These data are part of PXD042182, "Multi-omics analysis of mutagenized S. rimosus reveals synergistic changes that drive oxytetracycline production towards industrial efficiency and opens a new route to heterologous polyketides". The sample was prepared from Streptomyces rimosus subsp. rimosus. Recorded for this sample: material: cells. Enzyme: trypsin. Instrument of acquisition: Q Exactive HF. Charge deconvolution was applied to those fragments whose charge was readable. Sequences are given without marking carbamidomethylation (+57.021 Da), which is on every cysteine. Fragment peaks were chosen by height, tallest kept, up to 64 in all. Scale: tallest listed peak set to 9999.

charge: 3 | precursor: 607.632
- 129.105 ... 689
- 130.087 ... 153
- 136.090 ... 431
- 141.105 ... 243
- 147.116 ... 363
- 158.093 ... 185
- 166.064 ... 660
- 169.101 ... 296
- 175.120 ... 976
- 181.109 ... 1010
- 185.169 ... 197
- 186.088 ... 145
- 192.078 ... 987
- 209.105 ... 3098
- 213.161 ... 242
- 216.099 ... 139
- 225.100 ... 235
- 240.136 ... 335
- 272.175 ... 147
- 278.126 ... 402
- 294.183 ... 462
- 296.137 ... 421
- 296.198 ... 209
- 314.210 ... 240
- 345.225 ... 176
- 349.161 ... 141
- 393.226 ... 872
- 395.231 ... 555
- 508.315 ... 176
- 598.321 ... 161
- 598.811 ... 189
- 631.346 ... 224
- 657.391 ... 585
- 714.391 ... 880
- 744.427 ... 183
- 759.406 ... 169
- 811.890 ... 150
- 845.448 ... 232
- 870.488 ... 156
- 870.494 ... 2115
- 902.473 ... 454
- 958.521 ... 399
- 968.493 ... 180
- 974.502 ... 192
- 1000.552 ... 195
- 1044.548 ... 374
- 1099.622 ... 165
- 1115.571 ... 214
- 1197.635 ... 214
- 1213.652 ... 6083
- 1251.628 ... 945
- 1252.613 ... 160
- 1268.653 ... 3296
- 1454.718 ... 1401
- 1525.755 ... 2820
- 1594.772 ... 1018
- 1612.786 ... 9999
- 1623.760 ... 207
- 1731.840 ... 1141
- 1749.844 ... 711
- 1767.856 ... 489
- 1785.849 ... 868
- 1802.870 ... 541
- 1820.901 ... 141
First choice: AHSAGEPWDRPTGAGVGR
Confidence: 0.90
Modifications: none
Formula: C77H117N27O25
Matched intensity: 57%
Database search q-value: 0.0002
Protein match: Phosphoglucosamine mutase (glmM, A0ABY3Z3M7)
Location: 137-154
Protein's organism: Streptomyces rimosus
Precursor neutral mass: 1819.874 Da
Stretches of unproven order: G5-E6, P7-D9, P11-G17
Fragment assignments: 158.093 is y1-NH3; 175.120 is y1; 181.109 is a2; 186.088 is internal GAG; 209.105 is b2; 216.099 is internal SAG; 225.100 is internal HS; 278.126 is b3-H2O; 296.137 is b3; 349.161 is b4-H2O; 714.391 is y8; 870.488 is y9; 968.493 is y10-NH3; 1251.628 is y12-NH3; 1268.653 is y12; 1454.718 is y14; 1525.755 is y15; 1594.772 is y16-H2O; 1612.786 is y16; 1731.840 is y17-H2O; 1749.844 is y17